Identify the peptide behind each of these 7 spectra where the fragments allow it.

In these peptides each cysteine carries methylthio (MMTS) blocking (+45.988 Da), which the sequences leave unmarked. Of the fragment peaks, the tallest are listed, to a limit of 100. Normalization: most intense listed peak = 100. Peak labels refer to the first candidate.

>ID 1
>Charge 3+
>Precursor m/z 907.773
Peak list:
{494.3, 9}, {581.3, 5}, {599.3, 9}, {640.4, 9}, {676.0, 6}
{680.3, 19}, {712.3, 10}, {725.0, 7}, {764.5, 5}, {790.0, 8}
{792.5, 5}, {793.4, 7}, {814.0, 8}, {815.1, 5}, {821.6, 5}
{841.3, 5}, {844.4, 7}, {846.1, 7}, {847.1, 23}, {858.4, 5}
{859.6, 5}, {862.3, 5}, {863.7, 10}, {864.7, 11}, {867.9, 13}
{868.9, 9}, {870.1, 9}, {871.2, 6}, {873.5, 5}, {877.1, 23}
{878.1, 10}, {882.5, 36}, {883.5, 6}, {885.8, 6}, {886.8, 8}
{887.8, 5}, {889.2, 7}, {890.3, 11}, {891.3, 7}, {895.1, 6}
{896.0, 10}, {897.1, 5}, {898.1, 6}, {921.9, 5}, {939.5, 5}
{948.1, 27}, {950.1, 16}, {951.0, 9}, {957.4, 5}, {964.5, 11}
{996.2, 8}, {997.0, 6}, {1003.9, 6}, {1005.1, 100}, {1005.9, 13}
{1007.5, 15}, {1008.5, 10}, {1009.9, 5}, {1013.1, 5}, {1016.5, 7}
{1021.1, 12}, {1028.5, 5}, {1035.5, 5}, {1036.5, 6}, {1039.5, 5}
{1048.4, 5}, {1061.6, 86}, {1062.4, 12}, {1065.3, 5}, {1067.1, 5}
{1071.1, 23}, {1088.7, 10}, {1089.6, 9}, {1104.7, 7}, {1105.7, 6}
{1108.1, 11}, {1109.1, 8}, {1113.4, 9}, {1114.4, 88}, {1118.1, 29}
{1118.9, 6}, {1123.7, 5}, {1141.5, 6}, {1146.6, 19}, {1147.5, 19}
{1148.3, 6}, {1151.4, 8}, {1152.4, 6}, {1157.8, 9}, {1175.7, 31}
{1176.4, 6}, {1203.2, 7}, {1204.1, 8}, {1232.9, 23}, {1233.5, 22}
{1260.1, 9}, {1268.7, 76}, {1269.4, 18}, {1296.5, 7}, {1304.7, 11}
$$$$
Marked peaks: 494.3 -> y4, 680.3 -> y6 +SV, 793.4 -> y7 +I, 1036.5 -> y9 +EN, 640.4 -> y11^2+ +KD, 676.0 -> y12^2+ +A, 790.0 -> y14^2+ +DL, 847.1 -> y15^2+ +N, 882.5 -> y16^2+ +A, 948.1 -> y17^2+ +M, 1005.1 -> y18^2+ +N, 1061.6 -> y19^2+ +L, 1118.1 -> y20^2+ +L, 1175.7 -> y21^2+ +D, 1233.5 -> y22^2+ +D, 1268.7 -> y23^2+ +A, 599.3 -> b6, 712.3 -> b7 +L, 957.4 -> b9 +NM, 1028.5 -> b10 +A, 964.5 -> b18^2+, 1021.1 -> b19^2+ +I, 1114.4 -> b21^2+ +SV, 1157.8 -> b22^2+ +S
Suggested sequence: LAADDLLNMANDLAKDENISVSEMK with an M+1 precursor
Probability: 0.99

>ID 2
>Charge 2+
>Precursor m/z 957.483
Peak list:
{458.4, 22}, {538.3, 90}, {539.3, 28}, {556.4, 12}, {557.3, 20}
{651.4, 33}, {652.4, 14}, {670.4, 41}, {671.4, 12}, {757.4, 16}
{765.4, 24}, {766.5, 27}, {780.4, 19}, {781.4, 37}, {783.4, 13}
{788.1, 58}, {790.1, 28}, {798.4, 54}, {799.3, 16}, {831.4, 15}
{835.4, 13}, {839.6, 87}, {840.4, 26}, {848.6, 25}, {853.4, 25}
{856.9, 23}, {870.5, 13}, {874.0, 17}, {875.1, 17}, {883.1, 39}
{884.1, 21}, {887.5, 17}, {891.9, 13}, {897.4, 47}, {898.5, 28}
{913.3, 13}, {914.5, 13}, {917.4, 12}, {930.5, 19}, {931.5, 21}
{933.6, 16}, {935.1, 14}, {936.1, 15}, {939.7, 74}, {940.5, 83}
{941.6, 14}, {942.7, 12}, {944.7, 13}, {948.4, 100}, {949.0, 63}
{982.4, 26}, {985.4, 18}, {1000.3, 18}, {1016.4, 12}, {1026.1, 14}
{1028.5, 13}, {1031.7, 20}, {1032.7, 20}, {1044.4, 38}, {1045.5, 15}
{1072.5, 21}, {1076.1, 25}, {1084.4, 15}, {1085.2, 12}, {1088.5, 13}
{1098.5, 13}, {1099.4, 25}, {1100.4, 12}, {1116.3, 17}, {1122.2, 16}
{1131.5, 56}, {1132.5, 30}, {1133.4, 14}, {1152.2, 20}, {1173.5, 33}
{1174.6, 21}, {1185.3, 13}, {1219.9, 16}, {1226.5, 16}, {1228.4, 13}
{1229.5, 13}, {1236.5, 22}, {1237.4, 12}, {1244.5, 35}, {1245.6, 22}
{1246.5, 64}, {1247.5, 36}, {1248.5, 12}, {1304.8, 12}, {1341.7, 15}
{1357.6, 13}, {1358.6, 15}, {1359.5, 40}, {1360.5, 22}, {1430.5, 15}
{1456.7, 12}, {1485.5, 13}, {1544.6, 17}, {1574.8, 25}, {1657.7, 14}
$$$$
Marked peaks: 556.4 -> y5, 670.4 -> y6 +N, 798.4 -> y7 +Q, 897.4 -> y8 +V, 1044.4 -> y9 +F, 1131.5 -> y10 +S, 1246.5 -> y11 +D, 1359.5 -> y12 +L, 1430.5 -> y13 +A, 1544.6 -> y14 +N, 1657.7 -> y15 +L, 783.4 -> b7, 870.5 -> b8 +S, 1244.5 -> b11 +FVQ, 1358.6 -> b12 +N, 651.4 -> b6-17, 765.4 -> b7-18, 853.4 -> b8-17, 1000.3 -> b9-17, 1098.5 -> b10-18, 1099.4 -> b10-17, 1226.5 -> b11-18, 538.3 -> b5-17 or y5-18, 1341.7 -> y12-18 or b12-17, 948.4 -> prec-18^2+, 652.4 -> b6-17 13C, 671.4 -> y6 13C, 799.3 -> y7 13C, 898.5 -> y8 13C, 1045.5 -> y9 13C, 1100.4 -> b10-17 13C, 1132.5 -> y10 13C, 1245.6 -> b11 13C, 1247.5 -> y11 13C, 1360.5 -> y12 13C
Suggested sequence: QQLNALDSFVQNTHVSL
Probability: 0.99

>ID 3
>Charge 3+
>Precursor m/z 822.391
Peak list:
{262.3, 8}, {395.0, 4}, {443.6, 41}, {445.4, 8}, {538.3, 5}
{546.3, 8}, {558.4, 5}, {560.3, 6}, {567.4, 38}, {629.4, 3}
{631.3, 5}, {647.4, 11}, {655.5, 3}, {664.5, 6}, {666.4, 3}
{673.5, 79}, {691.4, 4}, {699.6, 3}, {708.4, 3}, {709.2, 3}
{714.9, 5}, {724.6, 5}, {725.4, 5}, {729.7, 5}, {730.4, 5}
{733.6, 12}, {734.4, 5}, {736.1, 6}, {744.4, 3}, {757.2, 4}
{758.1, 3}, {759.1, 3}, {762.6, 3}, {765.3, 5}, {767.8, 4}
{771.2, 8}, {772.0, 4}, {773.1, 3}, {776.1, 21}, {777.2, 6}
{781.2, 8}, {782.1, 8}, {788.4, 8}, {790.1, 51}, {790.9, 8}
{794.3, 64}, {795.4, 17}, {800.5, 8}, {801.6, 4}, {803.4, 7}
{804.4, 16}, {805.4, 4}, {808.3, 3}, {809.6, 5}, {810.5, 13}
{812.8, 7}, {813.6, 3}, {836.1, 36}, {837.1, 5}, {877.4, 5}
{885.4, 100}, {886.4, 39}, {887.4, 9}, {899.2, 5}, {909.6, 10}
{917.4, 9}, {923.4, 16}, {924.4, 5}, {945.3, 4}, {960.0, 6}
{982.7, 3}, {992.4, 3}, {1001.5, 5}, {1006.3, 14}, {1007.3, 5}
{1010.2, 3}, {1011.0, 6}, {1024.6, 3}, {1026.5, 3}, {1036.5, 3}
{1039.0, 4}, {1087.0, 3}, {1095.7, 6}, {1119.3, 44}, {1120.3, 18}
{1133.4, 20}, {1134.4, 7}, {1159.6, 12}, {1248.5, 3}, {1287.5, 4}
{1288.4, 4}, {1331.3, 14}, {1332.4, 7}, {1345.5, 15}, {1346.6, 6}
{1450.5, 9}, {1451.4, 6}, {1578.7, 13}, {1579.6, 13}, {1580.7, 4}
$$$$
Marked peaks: 546.3 -> y5, 647.4 -> y6 +T, 794.3 -> y7 +F, 923.4 -> y8 +E, 1036.5 -> y9 +L, 1133.4 -> y10 +P, 567.4 -> y10^2+, 1248.5 -> y11 +D, 1345.5 -> y12 +P, 673.5 -> y12^2+, 917.4 -> y16^2+, 631.3 -> b5, 1006.3 -> b8 +YPD, 1119.3 -> b9 +L, 1331.3 -> b11 +PD, 666.4 -> b11^2+, 714.9 -> b12^2+ +P, 771.2 -> b13^2+ +L, 909.6 -> b15^2+ +EF, 960.0 -> b16^2+ +T, 1039.0 -> b18^2+ +TG, 776.1 -> b6-18, 836.1 -> y15^2+ or b14^2+, 1159.6 -> b20^2+ or y20-18^2+, 777.2 -> b6-18 13C, 795.4 -> y7 13C, 924.4 -> y8 13C, 1007.3 -> b8 13C, 1120.3 -> b9 13C, 1134.4 -> y10 13C, 1332.4 -> b11 13C, 1346.6 -> y12 13C
Suggested sequence: KEEEDYPDLPDPLEFTTGLQK with an M+1 precursor
Probability: 0.99

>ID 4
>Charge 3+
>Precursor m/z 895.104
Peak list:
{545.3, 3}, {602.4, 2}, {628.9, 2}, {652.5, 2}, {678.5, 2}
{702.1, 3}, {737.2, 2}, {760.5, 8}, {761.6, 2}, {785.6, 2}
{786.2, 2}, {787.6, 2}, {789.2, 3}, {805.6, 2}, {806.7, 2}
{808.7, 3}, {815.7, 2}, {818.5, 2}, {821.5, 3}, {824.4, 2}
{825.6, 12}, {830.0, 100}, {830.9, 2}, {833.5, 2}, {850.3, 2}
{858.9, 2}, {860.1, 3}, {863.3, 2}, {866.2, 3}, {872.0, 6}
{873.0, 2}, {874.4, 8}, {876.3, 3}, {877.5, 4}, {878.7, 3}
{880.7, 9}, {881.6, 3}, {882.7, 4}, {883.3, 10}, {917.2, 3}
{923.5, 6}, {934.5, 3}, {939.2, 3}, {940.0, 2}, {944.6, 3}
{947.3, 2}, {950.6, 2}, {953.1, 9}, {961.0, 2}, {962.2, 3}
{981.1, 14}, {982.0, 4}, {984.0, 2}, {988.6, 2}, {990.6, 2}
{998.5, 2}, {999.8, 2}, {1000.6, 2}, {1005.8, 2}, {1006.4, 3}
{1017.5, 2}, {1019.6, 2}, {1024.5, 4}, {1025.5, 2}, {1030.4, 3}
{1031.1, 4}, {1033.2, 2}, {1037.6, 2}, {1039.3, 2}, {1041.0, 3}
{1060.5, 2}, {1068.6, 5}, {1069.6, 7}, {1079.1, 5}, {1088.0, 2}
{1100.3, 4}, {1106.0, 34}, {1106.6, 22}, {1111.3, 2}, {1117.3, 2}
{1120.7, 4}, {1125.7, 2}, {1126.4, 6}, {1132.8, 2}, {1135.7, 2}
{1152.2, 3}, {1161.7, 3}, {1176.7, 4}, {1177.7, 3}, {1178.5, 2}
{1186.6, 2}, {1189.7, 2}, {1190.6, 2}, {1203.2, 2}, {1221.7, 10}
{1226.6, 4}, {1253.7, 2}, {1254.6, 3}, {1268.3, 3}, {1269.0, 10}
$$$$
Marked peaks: 545.3 -> y5, 760.5 -> y8 +GTG, 923.5 -> y9 +Y, 1024.5 -> y10 +T, 830.0 -> b15^2+, 880.7 -> b16^2+ +T, 1269.0 -> b24^2+, 953.1 -> b17-18^2+, 761.6 -> y8 13C, 1025.5 -> y10 13C
Suggested sequence: NVETFQNCLHAVANATYGTGITAIK with an M+1 precursor
Probability: 0.75
Runners-up: NVETFQNCLHAVAN[Deamidated]ATYGTGITAIK, 0.10; none of these, 0.15

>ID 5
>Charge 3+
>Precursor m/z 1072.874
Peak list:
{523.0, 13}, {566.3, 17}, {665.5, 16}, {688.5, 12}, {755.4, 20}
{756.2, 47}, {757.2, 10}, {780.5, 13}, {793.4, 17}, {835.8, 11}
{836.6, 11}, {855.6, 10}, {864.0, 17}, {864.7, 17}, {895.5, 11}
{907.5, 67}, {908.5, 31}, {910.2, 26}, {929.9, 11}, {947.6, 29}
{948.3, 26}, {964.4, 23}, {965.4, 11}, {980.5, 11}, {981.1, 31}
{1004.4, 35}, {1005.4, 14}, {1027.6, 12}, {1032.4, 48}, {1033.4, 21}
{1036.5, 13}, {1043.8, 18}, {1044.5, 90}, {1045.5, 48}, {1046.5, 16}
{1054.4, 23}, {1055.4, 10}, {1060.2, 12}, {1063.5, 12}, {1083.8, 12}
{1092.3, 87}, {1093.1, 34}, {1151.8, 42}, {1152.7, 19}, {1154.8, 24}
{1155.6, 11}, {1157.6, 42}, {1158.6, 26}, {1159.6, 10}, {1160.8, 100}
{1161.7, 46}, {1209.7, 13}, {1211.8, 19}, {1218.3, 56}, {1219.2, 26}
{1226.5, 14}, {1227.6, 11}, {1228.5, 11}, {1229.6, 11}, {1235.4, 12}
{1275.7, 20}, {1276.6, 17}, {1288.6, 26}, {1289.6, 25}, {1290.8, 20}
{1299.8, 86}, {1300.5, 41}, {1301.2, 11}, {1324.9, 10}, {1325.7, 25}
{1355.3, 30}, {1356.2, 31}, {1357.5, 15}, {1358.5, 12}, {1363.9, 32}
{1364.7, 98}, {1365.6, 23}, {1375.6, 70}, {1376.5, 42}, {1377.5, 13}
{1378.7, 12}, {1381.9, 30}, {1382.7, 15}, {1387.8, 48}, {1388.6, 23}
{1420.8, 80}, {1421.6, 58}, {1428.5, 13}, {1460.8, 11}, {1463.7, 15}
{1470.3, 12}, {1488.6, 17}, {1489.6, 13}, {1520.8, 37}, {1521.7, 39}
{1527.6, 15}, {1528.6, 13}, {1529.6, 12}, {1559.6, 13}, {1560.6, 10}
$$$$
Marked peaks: 566.3 -> y4, 793.4 -> y6 +QV, 907.5 -> y7 +N, 1044.5 -> y8 +H, 1157.6 -> y9 +L, 1288.6 -> y10 +M, 1375.6 -> y11 +S, 688.5 -> y11^2+, 1092.3 -> y19^2+, 1160.8 -> y20^2+ +H, 1218.3 -> y21^2+ +D, 1299.8 -> y22^2+ +Y, 1363.9 -> y23^2+ +E, 1420.8 -> y24^2+ +I, 1470.3 -> y25^2+ +V, 895.5 -> b8, 1032.4 -> b9 +H, 864.0 -> b16^2+, 1154.8 -> b21^2+, 1211.8 -> b22^2+ +N, 1275.7 -> b23^2+ +Q, 1381.9 -> b25^2+ +VL, 1463.7 -> b26^2+ +Y, 1520.8 -> b27^2+ +D, 755.4 -> b14-18^2+, 780.5 -> y13^2+ or b7, 1004.4 -> y26^3+ or a9, 908.5 -> y7 13C, 1033.4 -> b9 13C, 1045.5 -> y8 13C, 1158.6 -> y9 13C, 1289.6 -> y10 13C, 1376.5 -> y11 13C
Suggested sequence: GFAVIEYDHPVEAVQAISMLHNQVLYDR with an M+2 precursor
Probability: 0.98

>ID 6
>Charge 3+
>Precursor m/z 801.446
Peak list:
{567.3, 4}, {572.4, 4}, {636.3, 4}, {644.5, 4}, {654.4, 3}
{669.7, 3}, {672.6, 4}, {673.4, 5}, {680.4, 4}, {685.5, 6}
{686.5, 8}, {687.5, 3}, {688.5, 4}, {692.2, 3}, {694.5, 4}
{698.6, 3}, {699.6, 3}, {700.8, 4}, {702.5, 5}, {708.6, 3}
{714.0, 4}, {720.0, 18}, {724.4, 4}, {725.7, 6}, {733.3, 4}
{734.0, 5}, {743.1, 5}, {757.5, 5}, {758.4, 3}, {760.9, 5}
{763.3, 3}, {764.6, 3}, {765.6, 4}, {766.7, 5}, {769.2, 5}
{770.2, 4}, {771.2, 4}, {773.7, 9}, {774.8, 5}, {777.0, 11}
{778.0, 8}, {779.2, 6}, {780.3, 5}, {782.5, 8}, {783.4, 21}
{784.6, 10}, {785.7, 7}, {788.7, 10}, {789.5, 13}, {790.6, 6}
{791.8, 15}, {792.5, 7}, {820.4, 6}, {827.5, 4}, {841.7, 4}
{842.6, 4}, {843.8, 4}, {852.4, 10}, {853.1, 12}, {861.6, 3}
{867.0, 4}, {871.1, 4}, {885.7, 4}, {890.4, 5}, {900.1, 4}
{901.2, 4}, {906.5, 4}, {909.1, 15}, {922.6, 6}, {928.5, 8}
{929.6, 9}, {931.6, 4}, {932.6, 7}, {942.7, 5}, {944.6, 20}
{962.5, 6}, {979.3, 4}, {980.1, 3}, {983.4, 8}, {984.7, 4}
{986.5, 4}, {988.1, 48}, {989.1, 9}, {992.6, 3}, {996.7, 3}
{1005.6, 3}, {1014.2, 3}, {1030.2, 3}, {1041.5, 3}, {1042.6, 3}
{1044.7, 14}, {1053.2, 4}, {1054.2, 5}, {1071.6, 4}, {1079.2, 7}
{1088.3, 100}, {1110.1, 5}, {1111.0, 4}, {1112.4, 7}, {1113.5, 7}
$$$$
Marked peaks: 673.4 -> y6, 820.4 -> y7 +F, 852.4 -> y15^2+, 909.1 -> y16^2+ +L, 944.6 -> y17^2+ +A, 988.1 -> y18^2+ +S, 1044.7 -> y19^2+ +I, 1088.3 -> y20^2+ +S, 932.6 -> b9, 791.8 -> b15^2+, 782.5 -> b15-18^2+
Suggested sequence: ILSISALPHVNTTAYFDLANLK with an M+1 precursor
Probability: 0.99

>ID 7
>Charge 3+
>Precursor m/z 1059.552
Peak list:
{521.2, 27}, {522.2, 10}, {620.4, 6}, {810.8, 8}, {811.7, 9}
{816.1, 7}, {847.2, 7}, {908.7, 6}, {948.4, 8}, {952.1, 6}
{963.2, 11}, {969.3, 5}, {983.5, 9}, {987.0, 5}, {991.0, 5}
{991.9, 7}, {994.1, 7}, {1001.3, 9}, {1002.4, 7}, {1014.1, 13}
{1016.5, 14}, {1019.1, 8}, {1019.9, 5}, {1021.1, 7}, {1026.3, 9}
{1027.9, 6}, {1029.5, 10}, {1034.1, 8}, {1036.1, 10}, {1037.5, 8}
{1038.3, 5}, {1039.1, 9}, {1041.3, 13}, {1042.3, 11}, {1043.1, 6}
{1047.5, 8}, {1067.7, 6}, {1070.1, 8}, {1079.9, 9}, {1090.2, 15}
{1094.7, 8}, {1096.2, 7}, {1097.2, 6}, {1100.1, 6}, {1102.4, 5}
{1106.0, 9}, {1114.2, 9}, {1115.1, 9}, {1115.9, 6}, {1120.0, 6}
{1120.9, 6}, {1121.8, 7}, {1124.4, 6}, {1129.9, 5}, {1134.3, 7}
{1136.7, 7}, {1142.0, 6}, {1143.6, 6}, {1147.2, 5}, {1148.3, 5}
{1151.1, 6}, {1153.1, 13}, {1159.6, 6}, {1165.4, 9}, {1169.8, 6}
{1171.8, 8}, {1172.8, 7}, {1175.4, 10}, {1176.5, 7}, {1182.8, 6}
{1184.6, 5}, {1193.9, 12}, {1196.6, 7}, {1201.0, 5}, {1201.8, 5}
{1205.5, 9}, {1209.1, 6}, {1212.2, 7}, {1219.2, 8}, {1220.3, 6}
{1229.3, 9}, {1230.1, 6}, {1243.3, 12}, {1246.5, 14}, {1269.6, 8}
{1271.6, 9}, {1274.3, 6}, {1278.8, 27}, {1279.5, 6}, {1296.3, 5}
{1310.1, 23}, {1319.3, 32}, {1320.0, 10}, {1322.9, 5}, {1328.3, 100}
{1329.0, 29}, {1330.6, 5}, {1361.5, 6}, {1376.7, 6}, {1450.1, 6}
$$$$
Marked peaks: 521.2 -> y4, 620.4 -> y5 +V, 948.4 -> y8 +TQV, 1047.5 -> y9 +V, 1001.3 -> b18^2+, 1165.4 -> b21^2+ +QVT, 1229.3 -> b22^2+ +Q, 1278.8 -> b23^2+ +V, 1328.3 -> b24^2+ +V, 1029.5 -> y9-18, 1269.6 -> b23-18^2+, 1319.3 -> b24-18^2+, 522.2 -> y4 13C
Suggested sequence: FVRPSVQPNVLMEETSSVQVTQVVPNYK with an M+1 precursor
Probability: 0.70
Runners-up: FVRPSVQPN[Deamidated]VLMEETSSVQVTQVVPNYK, 0.05; FVRPSVQ[Deamidated]PNVLMEETSSVQVTQVVPNYK, 0.05; none of these, 0.20

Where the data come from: Biological source: Bemisia tabaci. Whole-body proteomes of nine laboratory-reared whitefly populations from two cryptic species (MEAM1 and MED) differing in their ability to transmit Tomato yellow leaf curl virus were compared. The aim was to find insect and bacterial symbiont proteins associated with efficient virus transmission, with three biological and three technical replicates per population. Conditions of this sample: material: whole adult insects; medium: cotton seedlings. Digested with trypsin. Measured on LTQ Orbitrap Velos. Expect fragment mass errors of up to 0.5 m/z.